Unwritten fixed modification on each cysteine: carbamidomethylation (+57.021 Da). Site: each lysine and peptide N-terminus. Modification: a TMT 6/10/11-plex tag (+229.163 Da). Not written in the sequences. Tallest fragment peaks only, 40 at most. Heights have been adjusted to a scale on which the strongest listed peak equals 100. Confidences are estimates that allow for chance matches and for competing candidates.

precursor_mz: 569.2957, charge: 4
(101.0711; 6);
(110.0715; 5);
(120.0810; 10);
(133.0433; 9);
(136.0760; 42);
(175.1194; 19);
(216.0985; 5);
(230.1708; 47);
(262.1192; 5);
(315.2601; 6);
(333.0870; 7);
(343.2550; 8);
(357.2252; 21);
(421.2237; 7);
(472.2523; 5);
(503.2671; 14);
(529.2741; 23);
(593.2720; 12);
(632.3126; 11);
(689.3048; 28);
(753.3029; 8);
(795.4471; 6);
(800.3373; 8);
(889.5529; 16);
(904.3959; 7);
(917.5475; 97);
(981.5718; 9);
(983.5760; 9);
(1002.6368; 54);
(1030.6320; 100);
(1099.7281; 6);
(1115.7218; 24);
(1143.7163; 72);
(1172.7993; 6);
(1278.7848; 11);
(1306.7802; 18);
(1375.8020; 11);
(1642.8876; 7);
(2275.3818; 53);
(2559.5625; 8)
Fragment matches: Imm-Q 101.0711 | Imm-C(cam) 133.0433 | Imm-Y 136.0760 | y1 175.1194 | internal SQ 216.0985 | cleaved tag 230.1708 | internal CGD 333.0870 | y3-CH4SO 357.2252 | y3 421.2237 | y4-CH4SO 472.2523 | b3 503.2671 | y5-CH4SO 529.2741 | y5 593.2720 | y6-CH4SO 689.3048 | y6 753.3029 | a5 889.5529 | y8-CH4SO 904.3959 | b5 917.5475 | a6 1002.6368 | b6 1030.6320 | a7 1115.7218 | b7 1143.7163 | a8 1278.7848 | b8 1306.7802 | b9-H2O 1375.8020
Possible sequences:
* TGDGKILYSQCGDVM(+15.99)R [99%]
Chemical formula: C90[13C]8H162N24[15N]2O31S2
Calculated monoisotopic mass: 2273.1550 Da
Error: -0.6 ppm
Matched intensity: 81%
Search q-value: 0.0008
Protein: Myosin light polypeptide 6 (MYL6, P60660)
Taxon: Homo sapiens

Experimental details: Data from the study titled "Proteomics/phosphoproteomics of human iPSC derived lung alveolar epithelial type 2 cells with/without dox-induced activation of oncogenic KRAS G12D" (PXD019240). The sample is from Homo sapiens. Experimental condition: strain: iPSC line with NKX2-1 GFP and SFTPC tdTomato reporters; material: iPSC-derived alveolar epithelial type 2 cells; genotype: doxycycline-inducible KRAS G12D in AAVS1; extract: whole proteome; tmt mix: doxycycline vs vehicle. The protease used was trypsin. Mass spectrometer used: Q Exactive HF-X. Note that fragments of known charge are reported as if singly charged.